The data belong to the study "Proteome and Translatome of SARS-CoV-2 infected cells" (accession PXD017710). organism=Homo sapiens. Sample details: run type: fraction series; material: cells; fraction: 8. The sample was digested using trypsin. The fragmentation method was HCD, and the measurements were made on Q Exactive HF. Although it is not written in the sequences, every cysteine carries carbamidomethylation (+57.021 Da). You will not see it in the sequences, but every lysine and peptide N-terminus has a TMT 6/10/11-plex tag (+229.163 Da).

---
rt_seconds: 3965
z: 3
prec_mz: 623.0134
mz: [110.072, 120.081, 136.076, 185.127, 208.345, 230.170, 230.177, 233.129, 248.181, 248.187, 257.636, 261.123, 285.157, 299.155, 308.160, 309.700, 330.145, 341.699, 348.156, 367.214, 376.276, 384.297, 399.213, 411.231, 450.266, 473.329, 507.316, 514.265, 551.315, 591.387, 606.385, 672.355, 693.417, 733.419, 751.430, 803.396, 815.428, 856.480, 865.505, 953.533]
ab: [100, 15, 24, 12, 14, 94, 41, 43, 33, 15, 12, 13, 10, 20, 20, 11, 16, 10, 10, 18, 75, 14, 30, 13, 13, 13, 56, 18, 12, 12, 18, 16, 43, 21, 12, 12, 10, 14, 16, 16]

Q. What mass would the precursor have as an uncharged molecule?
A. The value is 1866.018 Da, the product of (m/z − 1.00728) and 3.

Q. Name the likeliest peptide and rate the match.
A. M(+15.99)HTISVPYSVMK
Reliability: firm, 99%

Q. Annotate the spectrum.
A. 376.276 is y1, 507.316 is y2, 606.385 is y3, 693.417 is y4, 856.480 is y5, 953.533 is y6, 514.265 is b2, 257.636 is b2(2+), 308.160 is b3(2+), 815.428 is b5, 450.266 is b2-64, 551.315 is b3-64, 299.155 is b3-18(2+), 751.430 is b5-64, 399.213 is b5-18(2+), 233.129 is internal PY-28, 261.123 is internal PY, 330.145 is internal PYS-18, 348.156 is internal PYS, 110.072 is Imm-H, 136.076 is Imm-Y, 230.170 is tag ion

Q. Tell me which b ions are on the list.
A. b2, b3 and b5.